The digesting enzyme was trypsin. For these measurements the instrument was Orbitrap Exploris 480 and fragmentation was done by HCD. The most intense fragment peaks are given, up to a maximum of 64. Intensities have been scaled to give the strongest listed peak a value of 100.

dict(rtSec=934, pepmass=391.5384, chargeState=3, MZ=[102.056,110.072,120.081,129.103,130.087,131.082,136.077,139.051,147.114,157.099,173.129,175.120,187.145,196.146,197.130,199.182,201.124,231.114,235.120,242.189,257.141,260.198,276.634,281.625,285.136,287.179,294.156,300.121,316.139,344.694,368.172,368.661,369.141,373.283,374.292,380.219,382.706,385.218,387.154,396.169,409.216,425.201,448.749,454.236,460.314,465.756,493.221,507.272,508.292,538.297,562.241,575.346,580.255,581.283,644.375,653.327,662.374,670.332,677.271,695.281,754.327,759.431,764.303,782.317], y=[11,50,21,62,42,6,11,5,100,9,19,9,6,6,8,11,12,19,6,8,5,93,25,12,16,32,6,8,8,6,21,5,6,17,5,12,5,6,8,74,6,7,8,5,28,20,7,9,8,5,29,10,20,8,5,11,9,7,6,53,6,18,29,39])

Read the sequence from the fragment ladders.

The precursor has m/z 391.5384 and charge 3+, which gives a neutral mass of 1171.593 Da.

y ions in order from the C-terminus, measured from water plus a proton (19.018):
y1 147.114: +128.096 = K
y2 260.198: +113.084 = L/I
y3 373.283: +113.085 = L/I
y4 460.314: +87.031 = S
y5 575.346: +115.032 = D
y6 662.374: +87.028 = S
y7 759.431: +97.057 = P
Interval from the last y ion to the full peptide (MH+): 413.17 = residues not identified by this step

Reading, N- to C-terminus: <413.17>PSDSLLK (unresolved stretches are given as masses). L stands for leucine or isoleucine, which have the same mass.

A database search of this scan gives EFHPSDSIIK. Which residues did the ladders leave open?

EFH accounts for the 413.17 gap (calc. 413.170).
Total: 1171.587 Da calculated, 1171.593 Da from the precursor.

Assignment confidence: high
Peak annotations:
147.11	y1
260.20	y2
396.17	b3-H2O
129.10	y1-H2O
695.28	b6-H2O
110.07	imm(H)
130.09	y1-NH3
782.32	b7-H2O
460.31	y4
120.08	imm(F)
580.26	b5-H2O
173.13	internal SI-CO
759.43	y7
373.28	y3
285.14	internal FH
201.12	internal SI
380.22	y7++
102.06	a1
575.35	y5
662.37	y6
242.19	y2-H2O
387.15	internal PSDS
448.75	y8++
300.12	internal PSD
493.22	b4-H2O
187.15	y3++
235.12	internal HP
257.14	internal FH-CO